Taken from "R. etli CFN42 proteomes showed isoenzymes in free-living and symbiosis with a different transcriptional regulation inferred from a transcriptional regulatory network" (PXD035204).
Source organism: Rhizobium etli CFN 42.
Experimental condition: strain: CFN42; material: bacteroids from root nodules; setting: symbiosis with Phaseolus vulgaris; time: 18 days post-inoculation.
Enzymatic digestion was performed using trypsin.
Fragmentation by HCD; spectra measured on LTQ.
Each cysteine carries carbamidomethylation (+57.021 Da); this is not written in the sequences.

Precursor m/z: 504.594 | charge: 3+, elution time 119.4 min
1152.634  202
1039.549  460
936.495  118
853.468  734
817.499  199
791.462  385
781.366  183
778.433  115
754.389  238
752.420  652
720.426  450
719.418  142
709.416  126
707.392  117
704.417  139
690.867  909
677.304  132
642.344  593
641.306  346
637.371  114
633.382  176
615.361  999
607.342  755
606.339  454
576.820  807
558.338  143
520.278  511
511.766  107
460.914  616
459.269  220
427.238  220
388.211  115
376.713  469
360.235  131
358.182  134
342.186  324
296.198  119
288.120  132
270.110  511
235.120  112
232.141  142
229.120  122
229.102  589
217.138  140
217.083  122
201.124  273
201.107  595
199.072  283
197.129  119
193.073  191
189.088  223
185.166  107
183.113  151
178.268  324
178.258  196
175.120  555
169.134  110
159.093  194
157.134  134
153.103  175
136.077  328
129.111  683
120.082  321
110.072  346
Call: MPMLWTHGVNIGR
Est. probability: 99%
Formula: C67H106N20O16S2
Share of listed intensity explained: 52%
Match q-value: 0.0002
Source protein: D-hydantoinase/dihydropyrimidinase (dht, Q2K530)
Location: 343-355
Protein's organism: Rhizobium etli
Fragment matches:
mz,ion
615.361,y6
690.867,y12^2+
576.820,y10^2+
853.468,y8
752.420,y7
460.914,y12^3+
201.107,a2
642.344,y11^2+
229.102,b2
175.120,y1
520.278,y9^2+
376.713,y7^2+
1039.549,y9
110.072,immonium H
342.186,PML internal
459.269,y4
427.238,y8^2+
1152.634,y10
159.093,immonium W
558.338,y5
232.141,y2
511.766,y9-NH3^2+